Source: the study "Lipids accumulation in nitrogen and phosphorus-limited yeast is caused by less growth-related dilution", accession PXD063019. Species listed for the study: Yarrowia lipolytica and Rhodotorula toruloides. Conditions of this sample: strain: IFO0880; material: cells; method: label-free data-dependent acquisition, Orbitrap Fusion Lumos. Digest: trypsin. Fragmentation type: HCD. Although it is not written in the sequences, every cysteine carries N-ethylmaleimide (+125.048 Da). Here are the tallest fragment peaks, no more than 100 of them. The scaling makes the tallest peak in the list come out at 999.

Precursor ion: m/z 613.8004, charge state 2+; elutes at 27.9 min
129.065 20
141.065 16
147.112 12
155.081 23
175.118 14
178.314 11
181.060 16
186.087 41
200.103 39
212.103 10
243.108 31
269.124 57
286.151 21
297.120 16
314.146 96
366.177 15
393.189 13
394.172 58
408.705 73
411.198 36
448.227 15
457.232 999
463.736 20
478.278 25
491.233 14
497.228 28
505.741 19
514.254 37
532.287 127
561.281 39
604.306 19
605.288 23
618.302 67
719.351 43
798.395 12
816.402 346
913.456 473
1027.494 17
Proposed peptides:
* AGANPPTGPASMR (99%)
Modifications: none
Chemical formula: C50H83N17O17S
Theoretical neutral mass: 1225.5874 Da
Share of listed intensity explained: 88%
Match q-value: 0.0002
Protein's organism: Rhodotorula toruloides
Measured neutral mass: 1225.586 Da
Peak assignments: 129.065 b_2; 155.081 internal GP; 175.118 y_1; 186.087 internal AN; 200.103 b_3; 212.103 internal NP; 243.108 internal GAN; 286.151 a_4; 297.120 b_4-NH3; 314.146 b_4; 393.189 y_3; 394.172 b_5-NH3; 408.705 y_8++; 411.198 b_5; 448.227 y_9-H2O++; 457.232 y_9++; 505.741 y_10-NH3++; 514.254 y_10++; 561.281 y_5; 605.288 prec-NH3++; 618.302 y_6; 719.351 y_7; 798.395 y_8-H2O; 816.402 y_8; 913.456 y_9; 1027.494 y_10